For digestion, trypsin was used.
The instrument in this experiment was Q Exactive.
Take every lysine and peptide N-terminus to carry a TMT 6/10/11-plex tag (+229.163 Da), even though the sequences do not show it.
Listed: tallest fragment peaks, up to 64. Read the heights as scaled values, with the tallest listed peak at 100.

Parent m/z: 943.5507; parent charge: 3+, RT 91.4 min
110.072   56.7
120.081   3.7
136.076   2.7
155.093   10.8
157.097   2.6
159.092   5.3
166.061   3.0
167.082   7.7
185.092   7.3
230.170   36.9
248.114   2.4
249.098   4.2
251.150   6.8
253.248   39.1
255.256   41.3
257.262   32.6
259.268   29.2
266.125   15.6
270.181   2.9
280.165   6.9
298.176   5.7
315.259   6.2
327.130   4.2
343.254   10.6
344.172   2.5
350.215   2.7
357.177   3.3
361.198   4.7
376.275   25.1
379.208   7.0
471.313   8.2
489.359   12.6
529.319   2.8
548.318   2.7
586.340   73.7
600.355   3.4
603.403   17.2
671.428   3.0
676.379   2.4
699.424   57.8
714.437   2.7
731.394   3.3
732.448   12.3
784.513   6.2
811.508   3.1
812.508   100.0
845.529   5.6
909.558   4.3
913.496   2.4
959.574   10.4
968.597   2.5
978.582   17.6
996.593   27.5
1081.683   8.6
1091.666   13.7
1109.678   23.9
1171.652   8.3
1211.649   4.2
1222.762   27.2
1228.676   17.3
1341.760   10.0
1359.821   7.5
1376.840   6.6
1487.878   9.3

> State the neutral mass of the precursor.
2827.630 Da, which is the difference m/z − 1.00728 multiplied by 3.

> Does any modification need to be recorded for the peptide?
The answer is no.

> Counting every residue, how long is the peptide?
A total of 21 residues.

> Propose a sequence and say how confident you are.
LQDILPSIIHQLGPDNLENLK (99%)

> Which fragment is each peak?
b5	812.508
b3	586.340
b4	699.424
H immonium	110.072
cleaved tag	230.170
b7	996.593
b9	1222.762
y1	376.275
b8	1109.678
b7-18	978.582
y9	1228.676
y3	603.403
int HQ	266.125
b8-18	1091.666
y2	489.359
y4	732.448
b1	343.254
y6	959.574
y10	1341.760
b11	1487.878
a8	1081.683
y8	1171.652
b2	471.313
int PS-18	167.082
b10	1359.821
int PS	185.092
int IHQ	379.208
int LPS-18	280.165
int IH	251.150
a1	315.259
a5	784.513
int LPS	298.176
y5	845.529
b6	909.558
y9-17	1211.649
int PDN	327.130
int QDI	357.177
a4	671.428
int PSIIH	548.318
y4-18	714.437
int PS-28	157.097
a7	968.597
int PSIIHQ	676.379

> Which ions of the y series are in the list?
y1, y2, y3, y4, y5, y6, y8, y9 and y10.

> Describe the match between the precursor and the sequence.
Theory gives m/z 943.5477; the error is then +3.2 ppm.

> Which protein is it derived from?
Nascent polypeptide-associated complex subunit beta (KIW84_074232, A0A9D4ZXR2, Pisum sativum), residues 119 to 139 (other genes whose proteins hold it: 1).

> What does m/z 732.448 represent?
m/z 732.448: y4, the last 4 residues (ENLK), charge 1+.